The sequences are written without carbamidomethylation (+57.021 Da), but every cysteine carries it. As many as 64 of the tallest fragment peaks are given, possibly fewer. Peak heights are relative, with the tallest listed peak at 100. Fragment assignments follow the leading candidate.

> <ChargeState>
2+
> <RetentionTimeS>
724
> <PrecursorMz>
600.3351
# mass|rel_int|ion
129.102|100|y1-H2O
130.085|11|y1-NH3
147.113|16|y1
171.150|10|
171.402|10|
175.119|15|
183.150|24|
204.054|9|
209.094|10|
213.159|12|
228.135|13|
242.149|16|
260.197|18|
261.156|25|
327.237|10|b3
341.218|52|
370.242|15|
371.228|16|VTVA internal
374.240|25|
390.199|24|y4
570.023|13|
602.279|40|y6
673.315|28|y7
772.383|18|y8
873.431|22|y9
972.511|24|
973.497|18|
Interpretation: KVVTVAPDGGEK (0.99)
Mods: none; Precursor error: -0.1 ppm; Backbone bonds with an ion: 6 of 11; Residues whose order the peaks leave open: K1-V3, P7-D8, G9-E11

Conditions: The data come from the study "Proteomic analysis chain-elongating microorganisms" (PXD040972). Sample details: organism: Clostridium kluyveri-dominated enrichment culture; material: cell pellet; medium: mineral medium. Proteolysis: trypsin. Acquisition: HCD on Q Exactive.